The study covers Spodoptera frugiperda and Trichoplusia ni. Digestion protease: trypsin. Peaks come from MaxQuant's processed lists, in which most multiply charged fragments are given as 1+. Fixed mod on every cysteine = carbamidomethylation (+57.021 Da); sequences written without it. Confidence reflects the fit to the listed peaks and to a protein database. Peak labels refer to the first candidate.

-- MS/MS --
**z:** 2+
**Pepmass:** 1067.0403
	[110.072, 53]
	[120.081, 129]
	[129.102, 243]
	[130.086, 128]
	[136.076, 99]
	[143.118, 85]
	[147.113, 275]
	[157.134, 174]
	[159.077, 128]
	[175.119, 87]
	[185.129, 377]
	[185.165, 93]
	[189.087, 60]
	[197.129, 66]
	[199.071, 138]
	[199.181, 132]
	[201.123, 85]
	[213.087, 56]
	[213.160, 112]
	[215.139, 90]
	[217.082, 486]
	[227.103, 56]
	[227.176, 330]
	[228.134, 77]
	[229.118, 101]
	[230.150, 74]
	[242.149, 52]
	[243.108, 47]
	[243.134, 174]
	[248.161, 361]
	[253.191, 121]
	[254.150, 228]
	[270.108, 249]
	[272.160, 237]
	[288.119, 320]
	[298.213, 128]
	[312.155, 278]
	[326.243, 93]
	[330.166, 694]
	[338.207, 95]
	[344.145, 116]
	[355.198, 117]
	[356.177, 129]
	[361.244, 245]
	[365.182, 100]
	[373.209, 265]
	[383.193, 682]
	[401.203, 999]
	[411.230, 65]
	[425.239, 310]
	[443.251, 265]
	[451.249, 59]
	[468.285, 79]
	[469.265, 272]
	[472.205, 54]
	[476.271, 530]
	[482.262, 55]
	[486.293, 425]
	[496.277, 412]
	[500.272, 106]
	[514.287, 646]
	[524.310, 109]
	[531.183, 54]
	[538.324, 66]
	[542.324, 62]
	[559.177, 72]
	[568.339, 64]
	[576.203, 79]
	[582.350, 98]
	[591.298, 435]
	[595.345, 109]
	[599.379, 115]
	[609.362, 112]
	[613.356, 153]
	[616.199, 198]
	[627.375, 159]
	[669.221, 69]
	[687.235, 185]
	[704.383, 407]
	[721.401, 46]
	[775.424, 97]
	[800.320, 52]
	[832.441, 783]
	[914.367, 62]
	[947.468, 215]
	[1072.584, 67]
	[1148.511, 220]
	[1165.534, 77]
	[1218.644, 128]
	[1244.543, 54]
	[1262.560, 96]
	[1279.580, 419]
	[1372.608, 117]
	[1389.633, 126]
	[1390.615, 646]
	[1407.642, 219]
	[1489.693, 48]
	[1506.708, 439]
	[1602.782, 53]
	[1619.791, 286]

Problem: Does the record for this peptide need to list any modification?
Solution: The answer is yes: dioxidation on W10.

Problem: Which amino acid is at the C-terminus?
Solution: Lysine, K.

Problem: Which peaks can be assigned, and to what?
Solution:
147.113 y1+ +K
248.161 y2+ +T
361.244 y3+ +L
476.271 y4+ +D
591.298 y5+ +D
704.383 y6+ +L
775.424 y7+ +A
832.441 y8+ +G
947.468 y9+ +D
1165.534 y10+ +W(diox)
1279.580 y11+ +N
1407.642 y12+ +Q
1506.708 y13+ +V
1619.791 y14+ +L
185.129 b2+ +LA
272.160 b3+ +S
401.203 b4+ +E
514.287 b5+ +I
627.375 b6+ +L
129.102 y1-H2O+
130.086 y1-NH3+
230.150 y2-H2O+
1148.511 y10-NH3+
1262.560 y11-NH3+
1389.633 y12-H2O+
1390.615 y12-NH3+
1489.693 y13-NH3+
254.150 b3-H2O+
383.193 b4-H2O+
496.277 b5-H2O+
609.362 b6-H2O+
157.134 a2+
373.209 a4+
486.293 a5+
599.379 a6+
159.077 int. AS
185.165 int. LV-CO
189.087 int. SE-CO
197.129 int. LT-H2O
199.071 int. SE-H2O
199.181 int. IL-CO
201.123 int. LD-CO
213.160 int. LV
215.139 int. LT
217.082 int. SE
227.176 int. IL
228.134 int. VQ
229.118 int. LD
242.149 int. GAL
243.108 int. QN
243.134 int. EI
270.108 int. ASE-H2O
288.119 int. ASE
312.155 int. SEI-H2O
326.243 int. ILV
330.166 int. SEI
344.145 int. LDD
443.251 int. SEIL
576.203 int. QNW(diox)D

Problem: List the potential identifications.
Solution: LASEILVQNW(diox)DGALDDLTK, 90%